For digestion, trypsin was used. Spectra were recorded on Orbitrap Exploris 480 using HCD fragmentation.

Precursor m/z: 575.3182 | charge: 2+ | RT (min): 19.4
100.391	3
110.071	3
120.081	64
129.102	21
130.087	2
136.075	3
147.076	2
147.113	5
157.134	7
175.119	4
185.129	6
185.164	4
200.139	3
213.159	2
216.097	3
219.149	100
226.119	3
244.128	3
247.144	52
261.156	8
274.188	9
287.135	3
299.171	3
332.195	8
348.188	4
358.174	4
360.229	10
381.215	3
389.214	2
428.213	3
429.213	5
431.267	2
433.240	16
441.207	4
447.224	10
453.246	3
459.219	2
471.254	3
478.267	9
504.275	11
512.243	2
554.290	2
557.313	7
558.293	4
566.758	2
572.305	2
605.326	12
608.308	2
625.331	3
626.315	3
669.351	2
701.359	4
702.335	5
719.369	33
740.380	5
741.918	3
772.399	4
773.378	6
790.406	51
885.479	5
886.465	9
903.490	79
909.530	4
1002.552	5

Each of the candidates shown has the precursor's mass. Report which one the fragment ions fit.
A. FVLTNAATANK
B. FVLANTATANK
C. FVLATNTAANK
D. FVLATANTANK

The answer is B.

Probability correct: 99%
Ion assignments: imm F 120.081 | y1-H2O 129.102 | y1-NH3 130.087 | y1 147.113 | internal LA-CO 157.134 | internal LA 185.129 | internal VL-CO 185.164 | internal VL 213.159 | internal NT 216.097 | a2 219.149 | y2-NH3 244.128 | b2 247.144 | y2 261.156 | internal ANT 287.135 | internal LAN 299.171 | y3 332.195 | internal ANTA 358.174 | b3 360.229 | b4 431.267 | y4 433.240 | y5 504.275 | y6 605.326 | y7-H2O 701.359 | y7-NH3 702.335 | y7 719.369 | y8-H2O 772.399 | y8-NH3 773.378 | y8 790.406 | y9-H2O 885.479 | y9-NH3 886.465 | y9 903.490 | y10 1002.552